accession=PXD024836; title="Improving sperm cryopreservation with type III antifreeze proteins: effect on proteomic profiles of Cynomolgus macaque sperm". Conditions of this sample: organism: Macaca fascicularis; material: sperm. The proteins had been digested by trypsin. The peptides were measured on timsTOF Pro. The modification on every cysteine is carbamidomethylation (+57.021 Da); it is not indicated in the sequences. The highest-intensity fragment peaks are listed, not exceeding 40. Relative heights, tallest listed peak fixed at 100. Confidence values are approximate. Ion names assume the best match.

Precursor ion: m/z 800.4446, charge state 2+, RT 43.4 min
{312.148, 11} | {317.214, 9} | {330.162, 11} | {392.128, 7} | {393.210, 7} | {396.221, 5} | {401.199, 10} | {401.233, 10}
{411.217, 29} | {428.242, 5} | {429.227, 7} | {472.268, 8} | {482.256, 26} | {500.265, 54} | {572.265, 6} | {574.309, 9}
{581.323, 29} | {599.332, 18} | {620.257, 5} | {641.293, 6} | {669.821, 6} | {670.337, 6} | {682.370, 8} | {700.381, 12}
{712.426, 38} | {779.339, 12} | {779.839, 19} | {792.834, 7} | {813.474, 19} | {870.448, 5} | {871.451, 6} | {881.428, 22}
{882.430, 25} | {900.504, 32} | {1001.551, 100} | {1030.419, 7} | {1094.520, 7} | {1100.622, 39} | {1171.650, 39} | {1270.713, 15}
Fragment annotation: b3-H2O = 312.148, y3 = 317.214, b3 = 330.162, internal PNAI = 396.221, a4 = 401.233, b4-H2O = 411.217, b4 = 429.227, a5 = 472.268, b5-H2O = 482.256, b5 = 500.265, b6-H2O = 581.323, b6 = 599.332, b7-H2O = 682.370, b7 = 700.381, y7 = 712.426, y8 = 813.474, b9-H2O = 870.448, y9 = 900.504, y10 = 1001.551, y11 = 1100.622, y12 = 1171.650, y13 = 1270.713
First choice: EVTVAVTSTPNAILGK (high, 99%)
Modified residues: none | Chemical formula: C70H122N18O24 | Mass error: -8.3 ppm | Share of listed intensity explained: 75% | Backbone bonds with an ion: 8 of 15 | Observed mass: 1598.875 Da | Order taken from the database: E1-T3, P10-I13, L14-K16